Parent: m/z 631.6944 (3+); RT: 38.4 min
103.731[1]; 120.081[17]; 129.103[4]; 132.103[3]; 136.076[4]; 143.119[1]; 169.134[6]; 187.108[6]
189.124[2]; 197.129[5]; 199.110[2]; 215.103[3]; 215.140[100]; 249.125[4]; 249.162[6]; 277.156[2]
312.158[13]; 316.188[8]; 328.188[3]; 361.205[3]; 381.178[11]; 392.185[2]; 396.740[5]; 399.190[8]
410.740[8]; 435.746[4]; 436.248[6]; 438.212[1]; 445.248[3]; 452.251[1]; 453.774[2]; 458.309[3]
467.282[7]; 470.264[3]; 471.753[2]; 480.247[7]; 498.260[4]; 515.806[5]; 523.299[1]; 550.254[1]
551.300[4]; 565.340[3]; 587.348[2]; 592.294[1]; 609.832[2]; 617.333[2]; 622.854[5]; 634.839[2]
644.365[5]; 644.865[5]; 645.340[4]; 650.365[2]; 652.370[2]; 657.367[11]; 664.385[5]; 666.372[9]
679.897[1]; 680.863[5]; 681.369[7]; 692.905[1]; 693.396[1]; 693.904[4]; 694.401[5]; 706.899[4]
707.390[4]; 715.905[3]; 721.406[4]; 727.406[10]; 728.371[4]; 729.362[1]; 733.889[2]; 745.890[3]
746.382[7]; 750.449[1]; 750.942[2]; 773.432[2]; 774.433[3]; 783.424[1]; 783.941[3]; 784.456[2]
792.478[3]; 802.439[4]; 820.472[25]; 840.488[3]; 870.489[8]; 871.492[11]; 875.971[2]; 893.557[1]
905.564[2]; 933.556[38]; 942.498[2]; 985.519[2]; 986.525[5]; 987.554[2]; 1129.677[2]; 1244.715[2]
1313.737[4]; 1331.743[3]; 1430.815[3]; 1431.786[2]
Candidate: KGDHIIGVIPVDSVFTPV
Est. probability: 0.99
PTMs: none; Elemental formula: C88H141N21O25; Monoisotopic mass: 1892.0407 Da; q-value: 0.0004; Precursor neutral mass: 1892.061 Da; Order taken from the database: K1-H4, P17-V18
Explained peaks:
215.14,y2
316.19,y3
438.21,b4
551.30,b5
664.39,b6
721.41,b7
361.21,b7++
820.47,b8
410.74,b8++
933.56,b9
467.28,b9++
515.81,b10++
1129.68,b11
565.34,b11++
1244.72,b12
622.85,b12++
1331.74,b13
666.37,b13++
1430.82,b14
715.91,b14++
197.13,y2-H2O
445.25,y4-H2O
746.38,y7-H2O
942.50,y9-H2O
1313.74,b13-H2O
657.37,b13-H2O++
706.90,b14-H2O++
707.39,b14-NH3++
523.30,a5
792.48,a8
905.56,a9
187.11,int SV
199.11,int TP
215.10,int VD
249.13,int FT
312.16,int PVD
399.19,int PVDS
498.26,int PVDSV
120.08,immonium F

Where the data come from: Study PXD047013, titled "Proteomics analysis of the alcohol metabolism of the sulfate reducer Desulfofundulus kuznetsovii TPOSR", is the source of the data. The sample analysed here came from Desulfofundulus sp. TPOSR. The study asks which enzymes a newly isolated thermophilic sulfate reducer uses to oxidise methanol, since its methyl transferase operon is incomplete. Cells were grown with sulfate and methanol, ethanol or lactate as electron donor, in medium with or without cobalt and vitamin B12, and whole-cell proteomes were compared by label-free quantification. Sample details: strain: TPOSR (DSM 110707); genome: GCF_011393055.1; material: cells; treatment: methanol (20 mM) as electron donor; time: mid-exponential phase. Digestion of the proteins employed trypsin. Fragmentation was carried out by HCD, with Orbitrap Exploris 480 as the instrument.